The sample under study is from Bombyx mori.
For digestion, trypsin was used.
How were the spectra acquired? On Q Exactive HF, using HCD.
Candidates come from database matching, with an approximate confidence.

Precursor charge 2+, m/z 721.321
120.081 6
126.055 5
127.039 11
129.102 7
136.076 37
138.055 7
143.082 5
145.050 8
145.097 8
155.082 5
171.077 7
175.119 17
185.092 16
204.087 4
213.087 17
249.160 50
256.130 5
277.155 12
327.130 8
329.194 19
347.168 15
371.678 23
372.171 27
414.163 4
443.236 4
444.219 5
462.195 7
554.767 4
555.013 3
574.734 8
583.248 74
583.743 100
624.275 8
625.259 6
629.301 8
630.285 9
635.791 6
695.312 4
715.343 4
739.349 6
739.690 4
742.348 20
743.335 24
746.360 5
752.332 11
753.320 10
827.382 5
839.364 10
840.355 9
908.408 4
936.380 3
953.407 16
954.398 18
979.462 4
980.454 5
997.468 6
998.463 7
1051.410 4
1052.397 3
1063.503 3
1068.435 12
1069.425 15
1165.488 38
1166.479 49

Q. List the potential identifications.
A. YIPDNSGAYNGDR
Certainty: high
Alternatives: none close

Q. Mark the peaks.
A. 136.076: immonium Y; 175.119: y1; 249.160: a2; 277.155: b2; 327.130: PDN internal; 347.168: y3; 414.163: PDNS internal; 574.734: y11-NH3²⁺; 583.248: y11²⁺; 624.275: y5; 695.312: y6; 752.332: y7; 839.364: y8; 936.380: y9-NH3; 953.407: y9; 1051.410: y10-NH3; 1068.435: y10; 1165.488: y11

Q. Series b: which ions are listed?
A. b2.

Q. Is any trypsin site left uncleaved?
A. None present.